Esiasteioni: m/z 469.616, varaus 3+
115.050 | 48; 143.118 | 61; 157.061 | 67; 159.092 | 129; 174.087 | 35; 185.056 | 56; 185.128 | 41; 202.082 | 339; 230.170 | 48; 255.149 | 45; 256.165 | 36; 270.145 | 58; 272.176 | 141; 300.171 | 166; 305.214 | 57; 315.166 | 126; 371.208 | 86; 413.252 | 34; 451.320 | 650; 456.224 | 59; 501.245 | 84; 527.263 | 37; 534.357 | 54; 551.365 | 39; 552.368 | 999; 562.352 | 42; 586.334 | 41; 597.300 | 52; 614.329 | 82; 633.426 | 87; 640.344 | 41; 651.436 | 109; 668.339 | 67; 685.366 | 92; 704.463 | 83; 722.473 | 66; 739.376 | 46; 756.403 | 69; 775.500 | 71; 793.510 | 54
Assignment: SNIWLAAVTK(+304.21) (0.99)
Modified residues: a TMTpro tag on K10
Molecular formula: C59[13C]7H108N14[15N]2O17
Calculated monoisotopic mass: 1405.8254 Da
Intensity explained: 88%
Cleavages seen: 8 of 9
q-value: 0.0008
Organism: Rattus norvegicus
Residues whose order the peaks leave open: S1-N2
Explained peaks:
y1: 451.32
y2: 552.37
y3: 651.44
y4: 722.47
y5: 793.51
b2: 202.08
b3: 315.17
b4: 501.25
b5: 614.33
b6: 685.37
b7: 756.40
y2-18: 534.36
y3-18: 633.43
y4-18: 704.46
y5-18: 775.50
b2-17: 185.06
b5-17: 597.30
b6-17: 668.34
b7-17: 739.38
a2: 174.09
a5: 586.33
int LA: 185.13
int LAA: 256.17
int IW-28: 272.18
int IW: 300.17
int WLA: 371.21
int IWL: 413.25
imm. W: 159.09
intact tag: 305.21

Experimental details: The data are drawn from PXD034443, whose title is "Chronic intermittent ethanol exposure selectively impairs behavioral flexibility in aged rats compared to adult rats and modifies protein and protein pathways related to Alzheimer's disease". Sample: Rattus norvegicus. Sample details: material: hippocampus; time: young adult (8 weeks old at start); tmt mix: ethanol gavage and water gavage rats; fraction: 11. The sample was digested using trypsin. Spectra from Q Exactive HF.